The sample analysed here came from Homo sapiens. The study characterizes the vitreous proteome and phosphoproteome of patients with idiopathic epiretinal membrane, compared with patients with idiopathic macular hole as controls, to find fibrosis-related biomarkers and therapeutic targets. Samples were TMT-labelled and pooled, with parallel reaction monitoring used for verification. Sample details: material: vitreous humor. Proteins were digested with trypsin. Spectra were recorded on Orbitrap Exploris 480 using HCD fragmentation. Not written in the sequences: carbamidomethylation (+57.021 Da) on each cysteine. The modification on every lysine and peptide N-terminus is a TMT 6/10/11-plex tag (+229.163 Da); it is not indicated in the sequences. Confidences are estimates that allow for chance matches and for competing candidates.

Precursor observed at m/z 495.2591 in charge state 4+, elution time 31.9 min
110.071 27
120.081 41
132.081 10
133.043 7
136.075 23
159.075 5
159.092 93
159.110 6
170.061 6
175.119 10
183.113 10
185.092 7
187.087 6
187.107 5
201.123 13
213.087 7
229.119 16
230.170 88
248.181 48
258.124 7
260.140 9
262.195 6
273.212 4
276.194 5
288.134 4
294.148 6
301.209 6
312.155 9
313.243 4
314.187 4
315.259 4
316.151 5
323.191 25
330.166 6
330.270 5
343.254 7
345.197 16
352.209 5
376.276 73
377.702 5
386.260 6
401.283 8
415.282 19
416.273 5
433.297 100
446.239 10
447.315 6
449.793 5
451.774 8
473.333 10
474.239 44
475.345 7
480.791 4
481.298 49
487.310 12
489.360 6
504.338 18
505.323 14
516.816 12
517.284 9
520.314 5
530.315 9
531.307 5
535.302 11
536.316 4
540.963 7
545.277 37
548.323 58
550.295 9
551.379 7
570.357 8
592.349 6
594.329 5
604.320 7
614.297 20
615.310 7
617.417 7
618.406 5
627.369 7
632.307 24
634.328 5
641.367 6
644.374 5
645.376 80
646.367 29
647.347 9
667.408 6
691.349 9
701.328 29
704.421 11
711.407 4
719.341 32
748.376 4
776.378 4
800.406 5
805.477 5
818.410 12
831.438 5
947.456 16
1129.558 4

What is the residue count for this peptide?
Residues: 14.

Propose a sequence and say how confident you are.
DEASSVEVTWPDGK
Match confidence: high
Could also be: none found

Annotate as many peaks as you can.
y1 +K = 376.276, y2 +G = 433.297, y3 +D = 548.323, y4 +P = 645.376, y4++ = 323.191, b1 +D = 345.197, b2 +E = 474.239, b3 +A = 545.277, b4 +S = 632.307, b5 +S = 719.341, b6 +V = 818.410, b7 +E = 947.456, y2-NH3 = 416.273, y3-H2O = 530.315, y4-H2O = 627.369, y4-H2O++ = 314.187, b4-H2O = 614.297, b5-H2O = 701.328, b6-H2O = 800.406, b9-H2O = 1129.558, a3 = 517.284, a5 = 691.349, int AS = 159.075, int VT-H2O = 183.113, int PD-CO = 185.092, int SV = 187.107, int VT = 201.123, int PD = 213.087, int VE = 229.119, int TW-CO = 260.140, int TW = 288.134, int EVT-H2O = 312.155, int SVE = 316.151, int EVT = 330.166, Imm-W = 159.092, tag ion = 230.170